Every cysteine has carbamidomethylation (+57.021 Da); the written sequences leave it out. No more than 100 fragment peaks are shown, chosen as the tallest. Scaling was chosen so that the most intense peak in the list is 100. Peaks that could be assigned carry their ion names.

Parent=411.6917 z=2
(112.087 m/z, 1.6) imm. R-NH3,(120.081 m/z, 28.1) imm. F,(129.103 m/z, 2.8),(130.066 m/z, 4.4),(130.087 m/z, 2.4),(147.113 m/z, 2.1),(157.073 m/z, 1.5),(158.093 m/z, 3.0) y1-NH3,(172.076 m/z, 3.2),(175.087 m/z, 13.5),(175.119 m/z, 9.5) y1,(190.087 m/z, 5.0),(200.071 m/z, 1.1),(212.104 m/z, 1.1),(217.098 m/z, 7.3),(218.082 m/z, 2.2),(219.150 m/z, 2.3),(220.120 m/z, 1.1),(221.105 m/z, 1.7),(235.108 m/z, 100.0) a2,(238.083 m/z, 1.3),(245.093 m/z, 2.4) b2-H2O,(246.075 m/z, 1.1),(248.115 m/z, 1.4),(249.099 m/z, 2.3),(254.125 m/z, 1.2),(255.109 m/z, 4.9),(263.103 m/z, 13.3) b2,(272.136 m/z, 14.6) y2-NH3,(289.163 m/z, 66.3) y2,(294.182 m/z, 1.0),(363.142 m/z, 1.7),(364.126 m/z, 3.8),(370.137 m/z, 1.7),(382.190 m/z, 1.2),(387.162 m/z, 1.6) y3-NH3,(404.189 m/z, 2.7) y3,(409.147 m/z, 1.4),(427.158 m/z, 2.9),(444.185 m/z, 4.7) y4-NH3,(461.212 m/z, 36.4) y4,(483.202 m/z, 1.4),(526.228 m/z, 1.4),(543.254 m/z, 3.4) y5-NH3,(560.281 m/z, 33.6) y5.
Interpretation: DFVGDNR 99%
Mods: none
Chemical formula: C34H51N11O13
Theoretical neutral mass: 821.3668 Da
Precursor mass error: +2.5 ppm
Intensity explained: 80%
Bonds covered: 5 of 6
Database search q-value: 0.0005
Neutral mass: 821.369 Da
Specificity: one end was not made by the enzyme

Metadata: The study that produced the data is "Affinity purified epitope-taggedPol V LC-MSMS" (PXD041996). Material from Arabidopsis thaliana was analysed. Recorded for this sample: strain: T87 cell line; material: cultured cells; genotype: stably expressing 3xFLAG-10xHis-NRPE1 and GFP; extract: anti-FLAG affinity purified Pol V complex; medium: JPL3 medium. Proteolysis was carried out with trypsin. Run on Q Exactive, fragmented with HCD.